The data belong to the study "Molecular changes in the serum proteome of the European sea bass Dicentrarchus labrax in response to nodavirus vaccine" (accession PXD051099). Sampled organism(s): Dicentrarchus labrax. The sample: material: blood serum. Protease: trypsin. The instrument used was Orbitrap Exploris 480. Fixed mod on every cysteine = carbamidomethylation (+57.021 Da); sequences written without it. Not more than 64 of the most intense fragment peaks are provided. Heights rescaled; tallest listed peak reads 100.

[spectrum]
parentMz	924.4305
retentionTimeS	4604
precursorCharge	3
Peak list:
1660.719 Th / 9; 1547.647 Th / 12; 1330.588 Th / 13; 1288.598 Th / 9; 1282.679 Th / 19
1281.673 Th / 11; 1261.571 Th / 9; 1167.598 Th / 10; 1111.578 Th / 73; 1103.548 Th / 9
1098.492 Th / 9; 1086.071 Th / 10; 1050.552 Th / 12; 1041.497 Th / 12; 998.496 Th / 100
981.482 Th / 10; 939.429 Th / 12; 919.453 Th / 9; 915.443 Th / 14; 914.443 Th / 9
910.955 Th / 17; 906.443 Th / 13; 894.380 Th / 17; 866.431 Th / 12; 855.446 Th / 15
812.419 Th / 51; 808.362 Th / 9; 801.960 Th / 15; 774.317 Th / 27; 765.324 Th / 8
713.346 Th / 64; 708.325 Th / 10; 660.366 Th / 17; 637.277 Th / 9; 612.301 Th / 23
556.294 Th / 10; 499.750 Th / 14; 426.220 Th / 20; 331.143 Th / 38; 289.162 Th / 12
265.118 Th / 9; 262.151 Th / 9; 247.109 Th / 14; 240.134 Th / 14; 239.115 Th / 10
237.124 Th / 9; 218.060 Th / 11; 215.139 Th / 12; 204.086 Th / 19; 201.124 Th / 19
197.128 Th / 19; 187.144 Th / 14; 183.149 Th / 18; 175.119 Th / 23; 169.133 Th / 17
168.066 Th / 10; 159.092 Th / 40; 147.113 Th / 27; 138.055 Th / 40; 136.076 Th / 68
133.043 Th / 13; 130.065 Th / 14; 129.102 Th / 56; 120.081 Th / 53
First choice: YTEKDAGEFGYDNGIIWVTWHNR
ID confidence: very strong
Calculated mass: 2770.2776 Da
Precursor mass error: -2.9 ppm
Intensity explained: 55%
Bonds covered: 14 of 22
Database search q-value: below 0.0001
Measured neutral mass: 2770.270 Da
Order not fixed by the main ion series: Y1-T2, E3-D5, G7-E8, F9-N13
Labelled peaks:
998.496  y7
1111.578  y8
136.076  immonium Y
713.346  y5
120.081  immonium F
812.419  y6
159.092  immonium W
774.317  b14^2
612.301  y4
175.119  y1
426.220  y3
201.124  int(VT)
894.380  b8
499.750  y7^2
247.109  b2-H2O
1547.647  b14
289.162  y2
1281.673  y10
708.325  b6
981.482  y7-NH3
556.294  y8^2
237.124  a2
1660.719  b15
265.118  b2
637.277  b5
765.324  b14-H2O^2